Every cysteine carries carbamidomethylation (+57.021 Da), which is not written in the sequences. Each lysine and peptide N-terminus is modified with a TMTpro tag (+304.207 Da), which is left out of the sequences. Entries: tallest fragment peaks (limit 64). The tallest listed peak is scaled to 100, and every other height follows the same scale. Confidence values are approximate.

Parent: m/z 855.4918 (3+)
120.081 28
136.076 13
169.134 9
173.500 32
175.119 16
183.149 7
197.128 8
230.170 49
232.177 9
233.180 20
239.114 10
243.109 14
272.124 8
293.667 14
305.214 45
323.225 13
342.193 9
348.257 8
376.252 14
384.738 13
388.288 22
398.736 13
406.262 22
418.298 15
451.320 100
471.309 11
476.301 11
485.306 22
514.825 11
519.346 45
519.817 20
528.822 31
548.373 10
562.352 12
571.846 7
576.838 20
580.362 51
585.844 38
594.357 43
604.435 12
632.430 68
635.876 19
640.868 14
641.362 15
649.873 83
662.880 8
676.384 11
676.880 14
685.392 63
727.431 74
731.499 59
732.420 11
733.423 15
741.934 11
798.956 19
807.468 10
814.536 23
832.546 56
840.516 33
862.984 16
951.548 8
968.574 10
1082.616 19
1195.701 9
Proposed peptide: TLIVTHSNQALNQLFEK (very high)
Intensity explained: 72%; Bonds covered: 16 of 16; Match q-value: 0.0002; From protein: RNA helicase aquarius (Aqr, A6HP79); Protein positions: 849-865; Organism: Rattus norvegicus; Measured neutral mass: 2563.454 Da; Order not fixed by the main ion series: none
Labelled peaks: {"y1": 451.32, "b9 2+": 649.87, "y3": 727.43, "b3": 632.43, "b10 2+": 685.39, "b4": 731.50, "b5": 832.55, "y2": 580.36, "cleaved tag": 305.21, "b2": 519.35, "b8 2+": 585.84, "y4": 840.52, "b7 2+": 528.82, "imm. F": 120.08, "b5-H2O": 814.54, "b6 2+": 485.31, "b1": 406.26, "b8-H2O 2+": 576.84, "b7-H2O 2+": 519.82, "b12 2+": 798.96, "y6": 1082.62, "b13 2+": 862.98, "b9-NH3 2+": 641.36, "b11-NH3 2+": 733.42, "b10-NH3 2+": 676.88, "internal-NQ": 243.11, "b9-H2O 2+": 640.87, "y2-H2O": 562.35, "a3": 604.44, "b6-H2O 2+": 476.30, "b10-H2O 2+": 676.38, "b11 2+": 741.93, "y5": 968.57, "internal-TH": 239.11, "y7": 1195.70, "y5-NH3": 951.55}

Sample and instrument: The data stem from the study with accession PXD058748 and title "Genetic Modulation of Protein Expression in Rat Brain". Biological source: Rattus norvegicus. Conditions of this sample: material: whole brain. Digested with trypsin. Fragmentation by HCD; spectra measured on Orbitrap Fusion.